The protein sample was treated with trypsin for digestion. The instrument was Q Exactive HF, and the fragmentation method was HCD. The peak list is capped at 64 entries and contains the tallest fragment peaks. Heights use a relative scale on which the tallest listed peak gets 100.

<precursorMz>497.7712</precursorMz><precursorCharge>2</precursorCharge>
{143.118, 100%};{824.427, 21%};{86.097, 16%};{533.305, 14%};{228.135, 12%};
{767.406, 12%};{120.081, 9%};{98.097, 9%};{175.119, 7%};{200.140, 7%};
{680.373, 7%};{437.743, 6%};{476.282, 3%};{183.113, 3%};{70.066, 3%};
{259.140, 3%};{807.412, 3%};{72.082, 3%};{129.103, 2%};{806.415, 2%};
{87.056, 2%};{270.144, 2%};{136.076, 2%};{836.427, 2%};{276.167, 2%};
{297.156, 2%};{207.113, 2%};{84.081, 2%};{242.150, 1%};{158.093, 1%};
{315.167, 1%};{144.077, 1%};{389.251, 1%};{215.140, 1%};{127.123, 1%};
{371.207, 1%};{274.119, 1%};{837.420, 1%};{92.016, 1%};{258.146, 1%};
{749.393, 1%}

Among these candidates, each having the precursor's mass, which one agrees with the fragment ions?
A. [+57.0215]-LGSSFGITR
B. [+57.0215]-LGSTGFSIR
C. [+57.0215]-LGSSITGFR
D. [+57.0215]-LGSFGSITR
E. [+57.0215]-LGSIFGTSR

[+57.0215]-LGSFGSITR, candidate D. Matched b and y ions by option: 8 for A, 6 for B, 6 for C, 10 for D and 6 for E.

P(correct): 85%
Fragment assignments:
86.097,imm(L/I)
120.081,imm(F)
143.118,a1+
158.093,y1-NH3+
175.119,y1+
200.140,a2+
215.140,internal-IT
228.135,b2+
258.146,internal-GSI
259.140,y2-NH3+
276.167,y2+
297.156,b3-H2O+
315.167,b3+
389.251,y3+
476.282,y4+
533.305,y5+
680.373,y6+
749.393,y7-H2O+
767.406,y7+
806.415,y8-H2O+
824.427,y8+